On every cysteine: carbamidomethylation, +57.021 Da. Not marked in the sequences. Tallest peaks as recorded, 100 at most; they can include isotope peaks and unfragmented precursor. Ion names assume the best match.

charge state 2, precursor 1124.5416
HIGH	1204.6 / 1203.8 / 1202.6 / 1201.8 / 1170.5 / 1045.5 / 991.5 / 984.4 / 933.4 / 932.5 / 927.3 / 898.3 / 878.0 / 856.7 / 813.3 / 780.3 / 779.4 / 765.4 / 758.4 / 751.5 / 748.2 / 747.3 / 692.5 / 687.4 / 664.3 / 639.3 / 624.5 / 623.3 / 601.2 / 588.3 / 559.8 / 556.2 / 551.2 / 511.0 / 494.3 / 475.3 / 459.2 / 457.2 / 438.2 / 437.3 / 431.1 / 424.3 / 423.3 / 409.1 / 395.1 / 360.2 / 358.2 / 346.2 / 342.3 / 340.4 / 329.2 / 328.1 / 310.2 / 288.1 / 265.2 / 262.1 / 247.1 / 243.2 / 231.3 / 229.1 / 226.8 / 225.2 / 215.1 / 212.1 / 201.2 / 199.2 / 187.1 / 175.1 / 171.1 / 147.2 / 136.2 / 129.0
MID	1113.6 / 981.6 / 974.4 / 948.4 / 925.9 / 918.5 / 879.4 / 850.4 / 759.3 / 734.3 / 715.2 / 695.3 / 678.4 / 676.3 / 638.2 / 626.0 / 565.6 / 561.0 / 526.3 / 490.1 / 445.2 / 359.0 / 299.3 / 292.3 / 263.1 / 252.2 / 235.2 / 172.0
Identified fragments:
147.2	y1
310.2	y2
423.3	y3
494.3	y4
623.3	y5
751.5	y6
898.3	y7
1113.6	y9
1170.5	y10
199.2	b2
328.1	b3
556.2	b5
687.4	b6
129.0	y1-H2O
292.3	y2-H2O
734.3	y6-NH3
171.1	a2
136.2	immonium Y
Sequences that fit:
#1 VVELDMVEYGSQFQEALYK (0.99)
Chemical formula: C102H154N22O33S
Theoretical neutral mass: 2247.0769 Da
Error: -3.7 ppm
Share of listed intensity explained: 22%
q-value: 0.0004
Protein match: Glutaredoxin-2, mitochondrial (Glrx2, Q6AXW1)
Precursor neutral mass: 2247.069 Da
Order taken from the database: L4-D5, V7-Y9, S11-Q12

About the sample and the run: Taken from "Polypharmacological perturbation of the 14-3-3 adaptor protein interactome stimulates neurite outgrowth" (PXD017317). The biological source of the sample is Rattus norvegicus. Sample details: material: cortical neuron lysate; time: 7 days in vitro; extract: GST-14-3-3 epsilon pull-down. Proteolysis was carried out with trypsin. What were the spectra measured on? Orbitrap Fusion. Fragment tolerance: 0.5 m/z.